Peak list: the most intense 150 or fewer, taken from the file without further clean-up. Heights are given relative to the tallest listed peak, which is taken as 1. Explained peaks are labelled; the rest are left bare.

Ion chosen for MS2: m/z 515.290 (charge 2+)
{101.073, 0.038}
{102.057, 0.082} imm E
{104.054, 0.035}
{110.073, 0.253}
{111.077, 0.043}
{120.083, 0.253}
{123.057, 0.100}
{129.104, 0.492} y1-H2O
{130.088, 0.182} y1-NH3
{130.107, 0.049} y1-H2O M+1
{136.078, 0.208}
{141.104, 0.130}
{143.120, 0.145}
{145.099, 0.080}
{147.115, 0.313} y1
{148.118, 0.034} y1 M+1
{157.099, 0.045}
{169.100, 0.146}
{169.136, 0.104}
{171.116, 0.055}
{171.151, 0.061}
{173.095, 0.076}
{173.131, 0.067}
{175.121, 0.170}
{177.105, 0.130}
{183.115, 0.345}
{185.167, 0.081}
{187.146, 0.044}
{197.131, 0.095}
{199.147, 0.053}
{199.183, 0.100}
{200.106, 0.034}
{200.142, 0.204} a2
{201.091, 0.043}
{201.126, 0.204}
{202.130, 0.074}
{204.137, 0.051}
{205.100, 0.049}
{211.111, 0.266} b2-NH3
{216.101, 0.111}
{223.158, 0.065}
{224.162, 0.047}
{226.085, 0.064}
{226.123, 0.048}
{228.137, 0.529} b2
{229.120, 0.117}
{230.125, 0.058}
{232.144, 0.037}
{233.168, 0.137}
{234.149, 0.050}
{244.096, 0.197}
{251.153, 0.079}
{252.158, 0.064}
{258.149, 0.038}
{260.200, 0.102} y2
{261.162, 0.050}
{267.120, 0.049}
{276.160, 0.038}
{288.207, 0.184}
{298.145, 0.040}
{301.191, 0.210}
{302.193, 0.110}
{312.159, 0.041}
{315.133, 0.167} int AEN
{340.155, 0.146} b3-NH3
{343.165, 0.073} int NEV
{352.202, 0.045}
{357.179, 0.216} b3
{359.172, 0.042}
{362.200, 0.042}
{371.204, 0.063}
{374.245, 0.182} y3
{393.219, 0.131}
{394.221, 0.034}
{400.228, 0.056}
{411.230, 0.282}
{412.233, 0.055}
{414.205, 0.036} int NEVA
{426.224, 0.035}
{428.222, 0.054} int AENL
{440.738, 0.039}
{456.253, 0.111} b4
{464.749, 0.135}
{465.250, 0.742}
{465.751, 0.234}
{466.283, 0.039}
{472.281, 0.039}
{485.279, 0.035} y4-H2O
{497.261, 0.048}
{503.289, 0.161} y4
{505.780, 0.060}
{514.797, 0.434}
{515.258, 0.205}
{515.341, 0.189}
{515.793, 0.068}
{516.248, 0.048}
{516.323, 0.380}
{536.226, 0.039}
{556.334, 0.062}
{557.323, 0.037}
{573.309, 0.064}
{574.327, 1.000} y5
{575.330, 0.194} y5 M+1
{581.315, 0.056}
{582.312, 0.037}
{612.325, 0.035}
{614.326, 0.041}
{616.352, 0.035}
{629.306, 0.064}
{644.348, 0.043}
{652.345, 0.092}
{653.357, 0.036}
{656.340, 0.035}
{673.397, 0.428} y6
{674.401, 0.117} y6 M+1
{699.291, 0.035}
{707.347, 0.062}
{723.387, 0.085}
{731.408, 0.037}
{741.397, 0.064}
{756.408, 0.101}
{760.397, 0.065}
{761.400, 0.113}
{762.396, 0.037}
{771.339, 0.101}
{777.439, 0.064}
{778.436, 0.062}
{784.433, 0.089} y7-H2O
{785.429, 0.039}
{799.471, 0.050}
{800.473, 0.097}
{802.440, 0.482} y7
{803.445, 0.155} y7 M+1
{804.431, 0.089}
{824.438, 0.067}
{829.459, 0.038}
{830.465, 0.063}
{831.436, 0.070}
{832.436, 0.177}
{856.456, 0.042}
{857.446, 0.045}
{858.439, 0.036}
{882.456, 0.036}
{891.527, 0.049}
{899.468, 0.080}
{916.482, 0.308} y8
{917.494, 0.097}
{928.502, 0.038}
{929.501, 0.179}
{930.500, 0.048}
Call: LNEVAENLK (prob. 0.99)
Matched intensity: 35% | Cleavages seen: 8 of 8 | Protein: Probable cell division protein WhiA (whiA, A0A2R7ZY59) | Taxon: Carnobacterium divergens | Measured neutral mass: 1028.565 Da

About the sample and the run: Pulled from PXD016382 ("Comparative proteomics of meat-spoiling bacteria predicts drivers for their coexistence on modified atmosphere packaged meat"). Experimental condition: material: bacterial cells; medium: meat simulation medium; time: exponential growth phase. Cleavage enzyme: trypsin. Precursors were fragmented using HCD; instrument: Q Exactive HF-X.